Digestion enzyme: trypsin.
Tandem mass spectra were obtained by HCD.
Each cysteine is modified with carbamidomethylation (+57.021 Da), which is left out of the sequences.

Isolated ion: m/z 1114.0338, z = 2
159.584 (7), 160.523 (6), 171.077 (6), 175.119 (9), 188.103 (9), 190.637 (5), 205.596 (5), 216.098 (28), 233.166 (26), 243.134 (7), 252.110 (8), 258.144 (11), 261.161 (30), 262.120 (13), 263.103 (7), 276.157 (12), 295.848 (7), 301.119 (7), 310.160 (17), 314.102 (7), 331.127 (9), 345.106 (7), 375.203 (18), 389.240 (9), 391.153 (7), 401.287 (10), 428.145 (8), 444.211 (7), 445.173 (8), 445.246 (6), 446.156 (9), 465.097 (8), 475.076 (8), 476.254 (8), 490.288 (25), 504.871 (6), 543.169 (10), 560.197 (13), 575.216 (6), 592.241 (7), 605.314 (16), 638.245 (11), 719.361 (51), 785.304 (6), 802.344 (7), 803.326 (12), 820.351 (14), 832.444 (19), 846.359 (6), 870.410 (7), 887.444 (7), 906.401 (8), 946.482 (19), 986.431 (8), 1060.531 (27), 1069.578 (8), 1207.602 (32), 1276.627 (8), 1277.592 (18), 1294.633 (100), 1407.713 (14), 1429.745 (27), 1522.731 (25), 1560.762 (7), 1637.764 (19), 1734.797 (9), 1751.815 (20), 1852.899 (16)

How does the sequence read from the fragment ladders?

Neutral mass 2226.053 Da (precursor m/z 1114.0338, 2+).

y ions: C-terminus first, starting mass water plus a proton (19.018):
y2 276.157: +257.139 = possibly E + K, or R + T (order not shown)
y3 389.240: +113.083 = L/I
y4 490.288: +101.048 = T
y5 605.314: +115.026 = D
y6 719.361: +114.047 = N
y7 832.444: +113.083 = L/I
y8 946.482: +114.038 = N
y9 1060.531: +114.049 = N
y10 1207.602: +147.071 = F
y11 1294.633: +87.031 = S
y12 1407.713: +113.080 = L/I
y13 1522.731: +115.018 = D
y14 1637.764: +115.033 = D
y15 1751.815: +114.051 = N
How far from the last y ion to MH+? 475.25 = unidentified residues

b ladder as read from the N-terminus, with a proton (1.007) as the base:
b2 261.161: +260.154 = possibly F + L/I (order not shown)
b3 375.203: +114.042 = N
b4 476.254: +101.051 = T
b? 820.351: +344.097 = unidentified residues

Putting the steps together: [260.154]NTNDDLSFNNLNDTL[257.139]. This is not a full sequence. Any L could be I.

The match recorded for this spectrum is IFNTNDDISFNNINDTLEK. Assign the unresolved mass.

- IF: calculated 260.152, observed 260.154
- EK: calculated 257.138, observed 257.139
Total: 2226.044 Da calculated, 2226.053 Da from the precursor.

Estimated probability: 99%
Peaks accounted for: 276.157 y2, 389.240 y3, 490.288 y4, 605.314 y5, 719.361 y6, 832.444 y7, 946.482 y8, 1060.531 y9, 1207.602 y10, 1294.633 y11, 1407.713 y12, 1522.731 y13, 1637.764 y14, 1751.815 y15, 261.161 b2, 375.203 b3, 476.254 b4, 820.351 b7, 258.144 y2-H2O, 1276.627 y11-H2O, 1277.592 y11-NH3, 1734.797 y15-NH3, 802.344 b7-H2O, 803.326 b7-NH3, 233.166 a2, 188.103 internal NT-CO, 216.098 internal NT, 243.134 internal LE, 262.120 internal FN, 331.127 internal TND, 345.106 internal NDD, 444.211 internal INDT, 446.156 internal TNDD